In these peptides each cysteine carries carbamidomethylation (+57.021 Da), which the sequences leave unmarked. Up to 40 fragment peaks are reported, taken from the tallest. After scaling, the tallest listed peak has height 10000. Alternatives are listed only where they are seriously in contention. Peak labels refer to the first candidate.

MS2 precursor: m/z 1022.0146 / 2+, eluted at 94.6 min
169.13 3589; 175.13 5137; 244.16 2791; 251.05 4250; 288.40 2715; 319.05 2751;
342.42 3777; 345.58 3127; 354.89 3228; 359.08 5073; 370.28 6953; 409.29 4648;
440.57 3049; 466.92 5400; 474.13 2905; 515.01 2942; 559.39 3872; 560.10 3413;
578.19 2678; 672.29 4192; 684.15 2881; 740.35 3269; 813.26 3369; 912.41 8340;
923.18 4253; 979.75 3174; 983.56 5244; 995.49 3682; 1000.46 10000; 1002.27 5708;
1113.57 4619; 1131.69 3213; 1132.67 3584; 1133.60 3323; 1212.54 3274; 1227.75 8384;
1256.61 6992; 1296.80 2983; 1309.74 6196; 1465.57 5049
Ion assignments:
mz,ion
359.08,y3 +PSR
559.39,y5 +LS
1000.46,y10
1131.69,y11 +M
813.26,b7
912.41,b8 +V
1227.75,b11 +MPS
244.16,y2-H2O
175.13,y1 or b2
Candidate sequences: {"SSQLYSFVMPSVTGLSPSR": "high"}
Error: +0.2 ppm; Matched intensity: 29%; Cleavages seen: 6 of 18; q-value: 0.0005; Protein's organism: Danio rerio; Observed mass: 2042.015 Da; Order not fixed by the main ion series: S1-F7, P10-S11, V12-G14, L15-S16, P17-R19

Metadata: Source species: Danio rerio. Proteolysis was carried out with trypsin. MS instrument: LTQ Orbitrap | fragmentation: HCD. Fragment masses are of low resolution, good to about 0.5 m/z.